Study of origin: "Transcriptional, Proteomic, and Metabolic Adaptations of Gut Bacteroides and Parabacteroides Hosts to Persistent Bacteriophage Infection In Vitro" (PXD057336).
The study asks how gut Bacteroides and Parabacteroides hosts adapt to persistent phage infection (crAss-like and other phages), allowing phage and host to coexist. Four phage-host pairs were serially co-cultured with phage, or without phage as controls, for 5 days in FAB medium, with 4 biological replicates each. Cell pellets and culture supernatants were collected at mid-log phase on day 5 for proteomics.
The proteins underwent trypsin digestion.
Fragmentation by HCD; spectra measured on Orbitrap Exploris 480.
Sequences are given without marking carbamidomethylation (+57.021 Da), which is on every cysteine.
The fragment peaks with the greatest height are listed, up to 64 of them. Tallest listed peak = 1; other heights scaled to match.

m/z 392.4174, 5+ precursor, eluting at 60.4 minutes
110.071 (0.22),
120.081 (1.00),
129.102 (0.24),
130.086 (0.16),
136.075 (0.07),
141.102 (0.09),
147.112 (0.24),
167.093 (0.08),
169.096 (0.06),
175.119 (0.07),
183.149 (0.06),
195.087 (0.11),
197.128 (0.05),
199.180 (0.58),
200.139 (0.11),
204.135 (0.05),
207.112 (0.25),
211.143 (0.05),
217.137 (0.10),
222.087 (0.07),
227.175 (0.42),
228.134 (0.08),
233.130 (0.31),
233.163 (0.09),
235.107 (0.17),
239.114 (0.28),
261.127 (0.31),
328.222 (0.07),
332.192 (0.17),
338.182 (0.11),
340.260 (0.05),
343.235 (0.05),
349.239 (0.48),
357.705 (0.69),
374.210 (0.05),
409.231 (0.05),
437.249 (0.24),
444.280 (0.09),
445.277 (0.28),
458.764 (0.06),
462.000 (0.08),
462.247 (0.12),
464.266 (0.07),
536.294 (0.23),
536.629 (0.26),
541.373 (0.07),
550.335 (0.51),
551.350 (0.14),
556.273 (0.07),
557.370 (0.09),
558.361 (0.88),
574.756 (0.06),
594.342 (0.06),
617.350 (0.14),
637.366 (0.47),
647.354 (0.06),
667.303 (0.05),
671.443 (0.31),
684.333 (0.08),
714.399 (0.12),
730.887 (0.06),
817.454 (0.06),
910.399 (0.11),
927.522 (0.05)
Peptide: ITHPNAHFIDDIRPLAK
ID confidence: 90%
Not ruled out: nothing close
Modified residues: none | Molecular formula: C89H140N26O24 | Monoisotopic mass: 1957.0534 Da | Precursor mass error: -1.4 ppm | Matched intensity: 27% | Neutral mass: 1957.051 Da | Order not shown by the fragments: I1-H3, P4-H7, F8-I9, I12-A16
Ion assignments: 147.112 [y1], 349.239 [y6^2], 233.163 [y6^3], 927.522 [y8], 464.266 [y8^2], 594.342 [y10^2], 536.294 [y14^3], 129.102 [y1-H2O], 130.086 [y1-NH3], 200.139 [y2-H2O], 197.128 [b2-H2O], 110.071 [Imm-H], 120.081 [Imm-F], 536.629 [y14^3 M+1]